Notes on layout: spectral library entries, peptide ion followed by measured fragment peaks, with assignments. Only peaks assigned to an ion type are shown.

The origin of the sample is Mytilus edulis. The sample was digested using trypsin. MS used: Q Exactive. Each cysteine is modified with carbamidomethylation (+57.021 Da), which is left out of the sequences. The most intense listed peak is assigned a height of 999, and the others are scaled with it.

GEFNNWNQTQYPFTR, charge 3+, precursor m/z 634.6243
```
136.08;533 Y immonium,
158.09;75 y1-NH3,
159.08;100 a2,
159.09;194 W immonium,
175.12;376 y1,
187.07;100 b2,
212.10;55 int(QT-H2O),
217.13;67 int(PF-CO),
230.11;53 int(QT),
243.11;62 int(NQ),
245.13;56 int(PF),
262.12;127 int(FN),
276.16;56 y2,
423.23;154 y3,
503.26;153 y4-NH3,
520.29;999 y4,
683.35;524 y5,
794.38;149 y6-NH3,
811.41;373 y6,
912.45;356 y7,
1040.53;56 y8,
1137.53;58 y9-NH3,
1154.55;117 y9
```
Est. probability: 0.99

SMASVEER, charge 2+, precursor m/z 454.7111
```
72.08;256 V immonium,
84.04;320 E-H2O immonium,
102.06;270 E immonium,
104.05;118 M immonium,
112.09;49 R-NH3 immonium,
158.09;92 y1-NH3,
175.12;322 y1,
191.08;951 a2,
219.08;381 b2,
290.12;57 b3,
304.16;258 y2,
337.16;74 y6-NH3^2,
433.20;114 y3,
532.27;156 y4,
619.30;498 y5,
672.33;112 y6-H2O,
673.32;112 y6-NH3,
690.34;999 y6
```
Est. probability: 0.99

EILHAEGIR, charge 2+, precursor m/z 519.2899
```
84.04;162 E-H2O immonium,
86.10;830 L/I immonium,
102.05;160 a1,
110.07;700 H immonium,
112.09;28 R-NH3 immonium,
143.12;57 int(GI-CO),
158.09;79 y1-NH3,
171.11;27 int(GI),
175.12;245 y1,
181.11;66 int(HA-CO),
187.07;25 int(EG),
209.10;102 int(HA),
215.14;750 a2,
223.15;91 int(LH-CO),
225.12;68 b2-H2O,
243.13;247 b2,
251.15;210 int(LH),
258.11;65 int(AEG),
322.19;85 int(LHA),
341.68;849 y6^2,
345.22;228 y3,
398.23;162 y7^2,
474.27;256 y4,
493.28;39 b4,
510.28;205 precursor-H2O^2,
545.30;999 y5,
665.33;59 y6-NH3,
682.36;691 y6,
693.35;74 b6,
732.37;44 b7-H2O,
795.44;450 y7
```
Est. probability: 0.99

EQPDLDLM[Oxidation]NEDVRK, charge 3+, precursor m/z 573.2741
```
129.10;999 y1-H2O,
130.09;499 y1-NH3,
147.11;658 y1,
240.10;697 b2-H2O,
258.11;312 b2,
326.17;322 int(PDL),
402.28;889 y3,
441.20;706 int(PDLD),
517.31;192 y4,
554.28;317 int(PDLDL),
624.82;238 y10^2,
646.35;202 y5,
698.86;317 y12-CH4SO^2,
730.86;442 y12^2,
760.39;740 y6,
843.43;470 y7-CH4SO,
907.43;336 y7,
956.51;299 y8-CH4SO,
1071.54;265 y9-CH4SO,
1135.54;246 y9,
1184.63;143 y10-CH4SO
```
Est. probability: 0.99